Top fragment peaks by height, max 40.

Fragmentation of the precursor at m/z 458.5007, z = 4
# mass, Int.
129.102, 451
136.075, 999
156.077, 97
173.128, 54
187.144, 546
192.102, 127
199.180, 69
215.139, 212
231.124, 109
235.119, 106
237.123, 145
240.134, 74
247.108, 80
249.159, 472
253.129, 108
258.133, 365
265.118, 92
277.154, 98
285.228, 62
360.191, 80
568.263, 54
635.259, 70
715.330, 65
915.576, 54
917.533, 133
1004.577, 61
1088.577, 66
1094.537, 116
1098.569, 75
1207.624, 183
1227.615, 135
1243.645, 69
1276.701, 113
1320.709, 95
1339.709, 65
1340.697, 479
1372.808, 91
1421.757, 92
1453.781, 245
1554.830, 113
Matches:
* LYTLIEKTM[Oxidation]QNVKHP (fairly confident, 90%)
Mods: oxidation on M9
Formula: C82H135N21O24S
Monoisotopic mass: 1829.9710 Da
Precursor mass error: +1.5 ppm
Matched intensity: 61%
Backbone bonds with an ion: 6 of 14
Species: Homo sapiens
Precursor neutral mass: 1829.974 Da
Residues the ladder does not order: L1-Y2, K7-K13, H14-P15
Assignments:
y2+: 253.129
y9+: 1098.569
y10+: 1227.615
y11+: 1340.697
y12+: 1453.781
y13+: 1554.830
b2+: 277.154
y2-H2O+: 235.119
y11-CH4SO+: 1276.701
b3-H2O+: 360.191
a2+: 249.159
int TL-CO: 187.144
int TL: 215.139
int YT-CO: 237.123
int YT-H2O: 247.108
int YT: 265.118
imm. Y: 136.075

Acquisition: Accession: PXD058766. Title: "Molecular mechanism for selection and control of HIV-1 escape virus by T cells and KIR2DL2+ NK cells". The study covers Homo sapiens and Human immunodeficiency virus 1. The study examines how HLA-C*12:02-restricted CD8+ T cells select an HIV-1 Pol escape mutant (PolV472A) and how KIR2DL2+ NK cells recognise cells infected with it. HLA class I immunopeptidomes were profiled from CD4.221-C*12:02 cells infected with wild-type NL4-3 or the PolV472A mutant virus, each sample split into odd and even HPLC fraction pools. Recorded for this sample: strain: CD4.221-C*12:02; material: B lymphoblastoid cells; treatment: HIV-1 NL4-3 PolV472A infection; genotype: virus Pol V472A mutant; time: 3 days post infection; extract: HLA class I peptides (W6/32 immunoprecipitation); fraction: even fraction pool. Sample preparation did not include digestion with a protease. Spectra were acquired on Q Exactive HF.